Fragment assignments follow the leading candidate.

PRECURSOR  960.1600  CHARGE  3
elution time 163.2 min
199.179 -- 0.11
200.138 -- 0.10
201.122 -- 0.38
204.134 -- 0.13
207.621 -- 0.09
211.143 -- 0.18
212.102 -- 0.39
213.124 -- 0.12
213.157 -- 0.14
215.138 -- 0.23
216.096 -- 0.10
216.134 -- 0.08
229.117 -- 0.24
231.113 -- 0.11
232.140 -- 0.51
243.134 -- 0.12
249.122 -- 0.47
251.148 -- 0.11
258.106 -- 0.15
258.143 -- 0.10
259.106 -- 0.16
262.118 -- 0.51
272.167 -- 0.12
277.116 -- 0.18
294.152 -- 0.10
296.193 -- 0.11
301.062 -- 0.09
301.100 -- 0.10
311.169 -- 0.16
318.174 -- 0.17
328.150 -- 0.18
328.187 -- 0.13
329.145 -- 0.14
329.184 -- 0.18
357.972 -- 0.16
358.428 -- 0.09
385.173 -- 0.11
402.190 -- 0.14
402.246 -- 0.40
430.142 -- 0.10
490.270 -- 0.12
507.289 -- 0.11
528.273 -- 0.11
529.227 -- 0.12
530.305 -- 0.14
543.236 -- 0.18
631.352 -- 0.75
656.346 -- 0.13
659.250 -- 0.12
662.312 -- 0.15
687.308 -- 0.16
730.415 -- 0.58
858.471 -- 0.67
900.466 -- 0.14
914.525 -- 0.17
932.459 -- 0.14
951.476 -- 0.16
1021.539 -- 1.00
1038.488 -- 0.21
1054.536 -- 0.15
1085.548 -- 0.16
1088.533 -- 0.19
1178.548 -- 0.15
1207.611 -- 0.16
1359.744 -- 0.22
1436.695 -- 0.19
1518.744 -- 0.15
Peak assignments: 232.140 (y2 +GR), 402.246 (y4 +GI), 530.305 (y5 +Q), 631.352 (y6 +T), 730.415 (y7 +V), 858.471 (y8 +Q), 1021.539 (y9 +Y), 1207.611 (y10 +W), 1436.695 (y12 +DN), 277.116 (b2 +EF), 1518.744 (y13-NH3), 259.106 (b2-H2O), 687.308 (b7-H2O), 249.122 (a2), 201.122 (int VT), 212.102 (int PN), 213.157 (int VL), 215.138 (int LT), 216.096 (int NT), 311.169 (int PNV), 328.187 (int LVD), 329.145 (int VDN)
Candidate: EFVGGNTPNVLTLVDNWYQVTQGIGR isolated at M+1 [80%]; else EFVGGNTPN[Deamidated]VLTLVDNWYQVTQGIGR [10%]
Species: Homo sapiens

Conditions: The biological material was derived from Homo sapiens. The digestion used trypsin. Acquired with HCD fragmentation.